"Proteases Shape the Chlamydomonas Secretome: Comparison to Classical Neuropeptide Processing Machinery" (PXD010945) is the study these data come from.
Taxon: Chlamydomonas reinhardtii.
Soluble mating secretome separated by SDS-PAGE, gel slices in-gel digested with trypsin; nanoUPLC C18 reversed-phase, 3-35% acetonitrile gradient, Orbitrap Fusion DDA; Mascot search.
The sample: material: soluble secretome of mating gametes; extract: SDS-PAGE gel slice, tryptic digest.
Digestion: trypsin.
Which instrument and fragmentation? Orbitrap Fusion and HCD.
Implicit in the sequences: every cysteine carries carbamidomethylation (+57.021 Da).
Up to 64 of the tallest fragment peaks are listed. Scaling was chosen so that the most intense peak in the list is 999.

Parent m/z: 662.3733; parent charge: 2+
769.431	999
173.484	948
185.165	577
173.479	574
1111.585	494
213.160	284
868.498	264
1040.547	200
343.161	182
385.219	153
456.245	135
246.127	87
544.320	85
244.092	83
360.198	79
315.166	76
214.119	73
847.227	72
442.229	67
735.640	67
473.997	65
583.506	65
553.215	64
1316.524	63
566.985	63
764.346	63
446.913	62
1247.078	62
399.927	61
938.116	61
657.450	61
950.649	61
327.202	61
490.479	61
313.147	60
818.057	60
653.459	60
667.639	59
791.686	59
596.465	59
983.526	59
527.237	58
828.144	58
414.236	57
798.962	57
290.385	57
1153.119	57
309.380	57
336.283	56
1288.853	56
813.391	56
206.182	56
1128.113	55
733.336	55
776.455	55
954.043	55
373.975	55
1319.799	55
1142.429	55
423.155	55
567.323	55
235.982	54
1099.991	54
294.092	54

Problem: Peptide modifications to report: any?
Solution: Nope.

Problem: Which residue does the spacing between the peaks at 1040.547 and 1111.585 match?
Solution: The peaks are 71.038 apart, matching alanine (A) with residue mass 71.037.

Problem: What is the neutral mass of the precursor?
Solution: 1322.732 Da, the result of (m/z minus 1.00728) times 2.

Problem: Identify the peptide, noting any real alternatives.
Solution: IVAGDVPQALQGR (99%)

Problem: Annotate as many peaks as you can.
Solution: 185.165: a2 | 213.160: b2 | 244.092: int. AGD | 343.161: int. VAGD | 360.198: y3 | 385.219: y7++ | 456.245: b5 | 544.320: y5 | 769.431: y7 | 868.498: y8 | 983.526: y9 | 1040.547: y10 | 1111.585: y11

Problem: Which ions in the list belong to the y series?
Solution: y3, y5, y7, y8, y9, y10 and y11.